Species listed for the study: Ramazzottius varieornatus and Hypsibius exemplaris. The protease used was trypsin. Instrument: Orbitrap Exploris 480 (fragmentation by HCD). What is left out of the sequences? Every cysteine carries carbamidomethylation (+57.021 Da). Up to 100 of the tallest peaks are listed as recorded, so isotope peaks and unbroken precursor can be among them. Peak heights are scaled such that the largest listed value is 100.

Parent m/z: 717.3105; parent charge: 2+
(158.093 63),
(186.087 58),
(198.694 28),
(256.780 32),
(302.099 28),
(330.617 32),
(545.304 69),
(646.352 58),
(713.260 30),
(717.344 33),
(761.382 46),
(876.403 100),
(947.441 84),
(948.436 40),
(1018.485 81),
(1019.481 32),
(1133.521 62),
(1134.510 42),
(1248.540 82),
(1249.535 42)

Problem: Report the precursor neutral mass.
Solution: 1432.606 Da, found by subtracting 1.00728 from the m/z and multiplying the difference by 2.

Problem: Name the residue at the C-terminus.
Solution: Arginine, R.

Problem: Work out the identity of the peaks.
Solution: 158.09 = a2; 186.09 = b2; 302.10 = ADD internal; 545.30 = y5; 646.35 = y6; 761.38 = y7; 876.40 = y8; 947.44 = y9; 1018.49 = y10; 1019.48 = y10 M+1; 1133.52 = y11; 1248.54 = y12; 1249.54 = y12 M+1

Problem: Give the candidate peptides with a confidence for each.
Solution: NADDAADDTPTTAR [99%]

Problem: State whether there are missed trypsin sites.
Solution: Missed sites: 0.

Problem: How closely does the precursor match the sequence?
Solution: Calculation gives m/z 717.3106, hence an error of -0.1 ppm.

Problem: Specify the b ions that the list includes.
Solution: b2.